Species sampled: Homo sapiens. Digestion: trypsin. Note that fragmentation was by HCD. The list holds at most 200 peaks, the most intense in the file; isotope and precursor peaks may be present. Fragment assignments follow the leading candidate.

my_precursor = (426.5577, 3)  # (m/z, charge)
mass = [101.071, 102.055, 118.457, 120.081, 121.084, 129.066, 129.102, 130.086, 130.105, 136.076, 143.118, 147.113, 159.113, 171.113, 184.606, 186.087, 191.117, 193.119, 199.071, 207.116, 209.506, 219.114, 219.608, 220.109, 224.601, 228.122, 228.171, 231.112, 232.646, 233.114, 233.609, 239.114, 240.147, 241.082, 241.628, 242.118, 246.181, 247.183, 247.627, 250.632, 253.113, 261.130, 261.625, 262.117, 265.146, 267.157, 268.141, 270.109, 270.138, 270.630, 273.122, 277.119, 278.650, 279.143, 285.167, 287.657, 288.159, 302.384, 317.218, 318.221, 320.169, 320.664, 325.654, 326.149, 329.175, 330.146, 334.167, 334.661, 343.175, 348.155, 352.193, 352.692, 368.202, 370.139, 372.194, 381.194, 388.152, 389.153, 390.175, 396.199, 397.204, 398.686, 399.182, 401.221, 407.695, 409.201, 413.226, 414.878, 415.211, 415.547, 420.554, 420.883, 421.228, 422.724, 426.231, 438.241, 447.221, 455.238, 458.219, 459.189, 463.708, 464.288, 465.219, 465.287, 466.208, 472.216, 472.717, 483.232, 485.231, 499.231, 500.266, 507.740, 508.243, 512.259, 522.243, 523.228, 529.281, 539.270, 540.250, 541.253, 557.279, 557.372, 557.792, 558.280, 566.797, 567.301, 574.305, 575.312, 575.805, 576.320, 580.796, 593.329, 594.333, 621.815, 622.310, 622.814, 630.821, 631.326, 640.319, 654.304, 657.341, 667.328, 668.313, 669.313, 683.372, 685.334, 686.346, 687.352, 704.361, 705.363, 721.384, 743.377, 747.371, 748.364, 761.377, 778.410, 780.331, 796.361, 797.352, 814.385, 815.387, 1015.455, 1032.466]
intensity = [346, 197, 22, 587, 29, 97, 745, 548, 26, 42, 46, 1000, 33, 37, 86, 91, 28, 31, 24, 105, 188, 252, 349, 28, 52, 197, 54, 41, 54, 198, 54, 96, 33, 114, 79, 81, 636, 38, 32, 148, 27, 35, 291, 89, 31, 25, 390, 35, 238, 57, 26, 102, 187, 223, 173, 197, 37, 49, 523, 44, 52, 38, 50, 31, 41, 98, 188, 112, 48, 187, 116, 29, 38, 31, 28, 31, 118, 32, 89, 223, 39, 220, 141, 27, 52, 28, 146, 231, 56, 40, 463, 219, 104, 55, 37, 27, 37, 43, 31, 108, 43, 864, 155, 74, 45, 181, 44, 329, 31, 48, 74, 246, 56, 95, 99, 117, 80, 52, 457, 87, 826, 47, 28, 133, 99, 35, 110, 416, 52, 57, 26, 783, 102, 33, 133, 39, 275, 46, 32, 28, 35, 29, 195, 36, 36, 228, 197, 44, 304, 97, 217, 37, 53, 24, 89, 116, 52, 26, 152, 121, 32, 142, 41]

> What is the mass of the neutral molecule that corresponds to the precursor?
1276.651 Da, the result of (m/z minus 1.00728) times 3.

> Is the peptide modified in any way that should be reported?
No, nothing to report.

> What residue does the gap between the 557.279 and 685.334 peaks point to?
Gap 128.055: glutamine (Q), residue mass 128.059.

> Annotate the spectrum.
101.07: a1
102.06: imm. E
120.08: imm. F
121.08: imm. F 13C
129.10: y1-H2O
130.09: y1-NH3
130.11: y1-H2O 13C
143.12: internal AV-CO
147.11: y1
159.11: y3^2
171.11: internal AV
186.09: internal GQ
191.12: internal FA-CO
207.12: b3^2
219.11: internal FA
228.17: y2-H2O
232.65: y4^2
241.63: b4-H2O^2
242.12: b4-NH3^2
246.18: y2
247.18: y2 13C
250.63: b4^2
267.16: b2-H2O
268.14: b2-NH3
270.14: b5-H2O^2
270.63: b5-NH3^2
273.12: internal QSG
277.12: internal EF
279.14: b5^2
285.17: b2
317.22: y3
318.22: y3 13C
330.15: internal EFA-H2O
334.17: b6-H2O^2
334.66: b6-NH3^2
343.18: b6^2
348.16: internal EFA
352.19: y6-H2O^2
352.69: y6-H2O^2 13C
381.19: y7-NH3^2
396.20: b3-NH3
397.20: b3-NH3 13C
398.69: b7-H2O^2
399.18: b7-NH3^2
407.70: b7^2
413.23: b3
420.55: precursor-H2O^3
420.88: precursor-NH3^3
447.22: internal EFAV
464.29: y4
465.29: y4 13C
472.22: b8-H2O^2
472.72: b8-H2O^2 13C
483.23: b4-NH3
507.74: b9-H2O^2
508.24: b9-H2O^2 13C
529.28: a5
539.27: b5-H2O
540.25: b5-NH3
541.25: b5-NH3 13C
557.28: b5
558.28: b5 13C
566.80: y10-NH3^2
567.30: y10-NH3^2 13C
575.31: y10^2
593.33: y5
594.33: y5 13C
657.34: a6
667.33: b6-H2O
668.31: b6-NH3
669.31: b6-NH3 13C
685.33: b6
704.36: y6-NH3
705.36: y6-NH3 13C
721.38: y6
761.38: y7-NH3
778.41: y7
796.36: b7-H2O
797.35: b7-NH3
814.39: b7
815.39: b7 13C
1015.46: b9-NH3

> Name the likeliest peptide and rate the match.
QRQSGQEFAVK
Confidence: confident
Alternative assignments: -

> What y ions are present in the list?
y1, y2, y3, y4, y5, y6, y7 and y10.

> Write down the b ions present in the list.
b2, b3, b4, b5, b6 and b7.